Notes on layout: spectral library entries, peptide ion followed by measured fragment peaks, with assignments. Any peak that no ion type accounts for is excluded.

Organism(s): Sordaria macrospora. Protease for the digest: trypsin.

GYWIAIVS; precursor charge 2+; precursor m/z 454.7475
  704.377 4 = b6
  591.292 34 = b5
  563.297 18 = a5
  520.253 17 = b4
  492.257 6 = a4
  484.291 3 = WIAI internal
  407.171 35 = b3
  371.207 26 = WIA internal
  350.149 6 = YW internal
  300.168 16 = WI internal
  298.212 5 = IAI internal
  284.197 4 = AIV internal
  272.175 14 = WI-CO internal
  221.092 7 = b2
  213.159 5 = IV internal
  205.118 34 = y2
  193.097 51 = a2
  187.107 5 = y2-H2O
  185.164 6 = IV-CO internal
  185.128 16 = IA internal
  159.091 63 = imm. W
  157.133 7 = IA-CO internal
  136.075 26 = imm. Y
  106.050 100 = y1
  88.040 8 = y1-H2O
  86.097 30 = imm. L/I
Probability correct: 99%

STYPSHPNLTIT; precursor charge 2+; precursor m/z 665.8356
  1142.580 7 = y10
  1098.519 28 = b10
  1080.509 57 = b10-H2O
  997.462 11 = b9
  979.521 28 = y9
  673.288 11 = b6
  658.372 9 = y6
  655.282 8 = b6-H2O
  334.138 23 = b3-H2O
  233.150 19 = y2
  215.139 8 = y2-H2O
  189.087 16 = b2
  171.076 7 = b2-H2O
  161.092 11 = a2
  136.076 100 = imm. Y
  120.065 16 = y1
  110.071 8 = imm. H
Probability correct: 99%

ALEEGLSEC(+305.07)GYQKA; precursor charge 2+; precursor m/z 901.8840
  1618.640 16 = y12
  1489.595 41 = y11
  1471.575 18 = y11-H2O
  1360.551 73 = y10
  1342.543 17 = y10-H2O
  1303.537 18 = y9
  1190.444 79 = y8
  1172.435 12 = y8-H2O
  1103.407 18 = y7
  974.372 37 = y6
  566.294 23 = y5
  500.233 18 = b5
  443.212 10 = b4
  346.207 10 = y3
  329.181 13 = y3-NH3
  328.197 10 = y3-H2O
  316.113 20 = EEG internal
  314.171 33 = b3
  259.093 21 = EE internal
  243.134 12 = LE internal
  241.082 14 = EE-H2O internal
  218.150 46 = y2
  185.128 89 = b2
  157.133 100 = a2
Probability correct: 90%